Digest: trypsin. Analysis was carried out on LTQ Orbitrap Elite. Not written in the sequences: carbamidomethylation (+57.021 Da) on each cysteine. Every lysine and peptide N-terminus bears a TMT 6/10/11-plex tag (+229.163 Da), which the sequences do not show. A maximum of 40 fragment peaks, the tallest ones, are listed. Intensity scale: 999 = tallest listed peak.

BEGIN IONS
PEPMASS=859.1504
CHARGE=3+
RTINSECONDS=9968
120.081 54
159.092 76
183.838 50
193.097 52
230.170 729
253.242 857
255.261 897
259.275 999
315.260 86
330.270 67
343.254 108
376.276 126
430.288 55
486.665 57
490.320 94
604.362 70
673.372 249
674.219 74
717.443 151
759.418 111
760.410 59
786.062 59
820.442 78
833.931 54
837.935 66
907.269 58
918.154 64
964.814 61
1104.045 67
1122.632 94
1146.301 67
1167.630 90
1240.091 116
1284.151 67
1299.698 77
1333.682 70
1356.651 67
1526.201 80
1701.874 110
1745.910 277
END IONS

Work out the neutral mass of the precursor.
From (m/z − 1.00728) × 3 we get 2574.429 Da.

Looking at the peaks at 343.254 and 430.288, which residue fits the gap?
Taking the difference yields 87.034, in agreement with serine (S), residue mass 87.032.

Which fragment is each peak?
* 376.276 = y1 +K
* 490.320 = y2 +N
* 604.362 = y3 +N
* 717.443 = y4 +L
* 1122.632 = y7 +EYI
* 343.254 = b1 +L
* 430.288 = b2 +S
* 673.372 = b4 +QD
* 820.442 = b5 +F
* 1745.910 = b10
* 315.260 = a1
* 120.081 = Imm-F
* 230.170 = whole tag

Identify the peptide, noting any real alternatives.
LSQDFFKEEYILNNK
Confidence: secure
Alternatives: none in contention

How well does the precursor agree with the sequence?
The expected m/z is 859.1507, making the error -0.3 ppm.

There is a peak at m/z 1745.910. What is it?
m/z 1745.910 is b10: the first 10 residues (LSQDFFKEEY), charge 1+.